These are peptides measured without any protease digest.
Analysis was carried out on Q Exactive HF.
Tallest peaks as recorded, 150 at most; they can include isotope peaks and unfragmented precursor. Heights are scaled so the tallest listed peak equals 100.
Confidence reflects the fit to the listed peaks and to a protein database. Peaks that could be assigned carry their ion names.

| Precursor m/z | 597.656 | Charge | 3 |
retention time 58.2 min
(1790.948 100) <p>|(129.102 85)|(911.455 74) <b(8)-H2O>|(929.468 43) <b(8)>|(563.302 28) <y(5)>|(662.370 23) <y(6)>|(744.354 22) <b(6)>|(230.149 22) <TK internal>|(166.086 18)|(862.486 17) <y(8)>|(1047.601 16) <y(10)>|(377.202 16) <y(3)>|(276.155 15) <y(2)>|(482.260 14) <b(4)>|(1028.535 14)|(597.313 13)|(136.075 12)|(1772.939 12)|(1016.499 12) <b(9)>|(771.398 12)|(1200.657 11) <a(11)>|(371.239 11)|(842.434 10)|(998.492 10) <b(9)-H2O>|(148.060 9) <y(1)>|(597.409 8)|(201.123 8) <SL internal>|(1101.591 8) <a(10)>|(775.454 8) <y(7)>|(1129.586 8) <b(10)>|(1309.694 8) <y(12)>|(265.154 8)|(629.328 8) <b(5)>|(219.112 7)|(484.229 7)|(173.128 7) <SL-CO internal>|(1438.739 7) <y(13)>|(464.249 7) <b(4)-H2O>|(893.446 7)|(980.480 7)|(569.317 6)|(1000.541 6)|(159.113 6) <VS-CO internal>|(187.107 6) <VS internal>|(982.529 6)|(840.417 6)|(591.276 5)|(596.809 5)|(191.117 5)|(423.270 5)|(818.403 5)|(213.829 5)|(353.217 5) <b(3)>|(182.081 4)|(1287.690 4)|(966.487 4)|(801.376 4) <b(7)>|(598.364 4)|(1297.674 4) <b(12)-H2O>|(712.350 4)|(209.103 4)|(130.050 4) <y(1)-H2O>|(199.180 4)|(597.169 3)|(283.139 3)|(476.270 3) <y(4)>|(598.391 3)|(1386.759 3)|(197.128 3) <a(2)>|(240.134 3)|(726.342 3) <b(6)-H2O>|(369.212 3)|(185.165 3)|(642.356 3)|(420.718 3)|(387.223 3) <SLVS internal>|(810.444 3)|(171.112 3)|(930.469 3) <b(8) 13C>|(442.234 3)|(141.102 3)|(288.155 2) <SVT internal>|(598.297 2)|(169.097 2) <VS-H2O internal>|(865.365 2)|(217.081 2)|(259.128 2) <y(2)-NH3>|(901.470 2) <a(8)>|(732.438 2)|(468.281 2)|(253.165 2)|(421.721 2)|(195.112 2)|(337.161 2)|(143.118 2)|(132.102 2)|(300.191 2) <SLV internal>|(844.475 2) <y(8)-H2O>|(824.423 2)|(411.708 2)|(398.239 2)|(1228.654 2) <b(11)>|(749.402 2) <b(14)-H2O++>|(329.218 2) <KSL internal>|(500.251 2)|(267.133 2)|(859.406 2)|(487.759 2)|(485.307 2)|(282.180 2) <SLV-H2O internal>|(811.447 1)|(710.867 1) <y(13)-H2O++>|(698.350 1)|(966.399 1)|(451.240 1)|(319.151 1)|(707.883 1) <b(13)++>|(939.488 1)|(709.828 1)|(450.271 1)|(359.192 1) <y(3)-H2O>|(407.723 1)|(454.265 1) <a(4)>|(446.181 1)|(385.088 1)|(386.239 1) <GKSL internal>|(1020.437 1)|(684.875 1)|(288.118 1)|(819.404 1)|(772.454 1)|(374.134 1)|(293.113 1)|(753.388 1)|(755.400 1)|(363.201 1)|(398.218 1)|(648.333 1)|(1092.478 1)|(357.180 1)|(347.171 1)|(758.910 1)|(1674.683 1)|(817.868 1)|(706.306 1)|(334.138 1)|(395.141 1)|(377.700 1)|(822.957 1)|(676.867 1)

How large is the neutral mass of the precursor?
In daltons, 1789.946, from (m/z − 1.00728) × 3.

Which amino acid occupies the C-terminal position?
Glutamate, E.

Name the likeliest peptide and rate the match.
[Gln->pyro-Glu]-QLKEFDGKSLVSVTKE
Estimated confidence: high, 99%

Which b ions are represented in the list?
b3, b4, b5, b6, b7, b8, b9, b10, b11 and b13.

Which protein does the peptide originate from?
Heat shock protein HSP 90-beta (HSP90AB1, P08238, Homo sapiens), residues 524 to 539 (other genes whose proteins hold it: 2).

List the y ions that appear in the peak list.
y1, y2, y3, y4, y5, y6, y7, y8, y10, y12 and y13.